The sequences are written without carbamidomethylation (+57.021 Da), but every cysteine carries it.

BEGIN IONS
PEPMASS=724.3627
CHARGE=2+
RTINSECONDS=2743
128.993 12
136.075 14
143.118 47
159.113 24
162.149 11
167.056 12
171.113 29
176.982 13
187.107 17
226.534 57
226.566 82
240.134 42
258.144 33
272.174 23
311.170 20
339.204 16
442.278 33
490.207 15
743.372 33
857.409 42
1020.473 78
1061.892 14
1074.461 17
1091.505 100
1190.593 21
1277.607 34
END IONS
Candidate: AVSVAYNGEDGLPR (confidence 0.99)
Molecular formula: C62H98N18O22; Calculated monoisotopic mass: 1446.7103 Da; Matched intensity: 70%; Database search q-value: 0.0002; Measured neutral mass: 1446.711 Da; Order not shown by the fragments: A1-V2, G8-D10, G11-L12, P13-R14
Assigned peaks: 272.174: y2, 442.278: y4, 743.372: y7, 857.409: y8, 1020.473: y9, 1091.505: y10, 1190.593: y11, 1277.607: y12, 171.113: b2, 258.144: b3, 240.134: b3-H2O, 339.204: b4-H2O, 143.118: a2, 159.113: internal-VS-CO, 187.107: internal-VS, 136.075: imm(Y)

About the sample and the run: Sampled organism(s): Fomitopsis pinicola. Digested with trypsin. The mass spectrometer used for acquisition was Orbitrap Exploris 480.